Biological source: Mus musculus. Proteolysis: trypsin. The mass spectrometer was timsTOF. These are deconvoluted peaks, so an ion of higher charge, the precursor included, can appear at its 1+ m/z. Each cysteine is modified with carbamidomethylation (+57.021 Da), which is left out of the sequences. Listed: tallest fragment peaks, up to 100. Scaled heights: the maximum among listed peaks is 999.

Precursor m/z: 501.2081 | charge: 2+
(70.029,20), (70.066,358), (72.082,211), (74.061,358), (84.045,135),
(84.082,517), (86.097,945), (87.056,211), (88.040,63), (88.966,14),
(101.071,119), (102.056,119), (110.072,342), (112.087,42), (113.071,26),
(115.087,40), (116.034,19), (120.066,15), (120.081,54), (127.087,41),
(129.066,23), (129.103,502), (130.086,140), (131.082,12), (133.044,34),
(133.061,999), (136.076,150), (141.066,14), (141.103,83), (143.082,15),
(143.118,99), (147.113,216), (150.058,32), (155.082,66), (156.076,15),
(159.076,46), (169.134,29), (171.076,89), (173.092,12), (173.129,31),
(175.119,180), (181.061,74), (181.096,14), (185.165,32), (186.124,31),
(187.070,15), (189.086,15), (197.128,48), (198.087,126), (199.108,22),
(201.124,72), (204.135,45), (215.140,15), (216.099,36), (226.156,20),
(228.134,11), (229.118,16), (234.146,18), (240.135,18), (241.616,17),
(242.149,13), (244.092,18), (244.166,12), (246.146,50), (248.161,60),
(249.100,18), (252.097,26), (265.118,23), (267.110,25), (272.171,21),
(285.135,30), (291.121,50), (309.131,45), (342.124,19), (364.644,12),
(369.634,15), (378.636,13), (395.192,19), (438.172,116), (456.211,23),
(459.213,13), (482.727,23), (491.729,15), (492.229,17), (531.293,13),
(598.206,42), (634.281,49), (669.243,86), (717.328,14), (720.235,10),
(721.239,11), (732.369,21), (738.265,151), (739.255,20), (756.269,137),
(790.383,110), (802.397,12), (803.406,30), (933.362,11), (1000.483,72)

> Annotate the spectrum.
133.061 y1 | 246.146 y2 | 309.131 b3 | 438.172 b4 | 598.206 b5 | 669.243 b6 | 756.269 b7 | 378.636 b7++ | 116.034 y1-NH3 | 228.134 y2-H2O | 229.118 y2-NH3 | 291.121 b3-H2O | 738.265 b7-H2O | 739.255 b7-NH3 | 369.634 b7-H2O++ | 84.045 E-H2O immonium | 86.097 L/I immonium | 87.056 N immonium | 102.056 E immonium | 110.072 H immonium | 133.044 C(cam) immonium

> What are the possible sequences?
GNHECASIN
Reliability: 99%
Next best: none

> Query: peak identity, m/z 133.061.
That peak, m/z 133.061, is y1: the last residue (N), charge 1+.

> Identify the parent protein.
Serine/threonine-protein phosphatase PP1-alpha catalytic subunit (Ppp1ca, P62137), residues 123 to 131 (other genes whose proteins hold it: 2).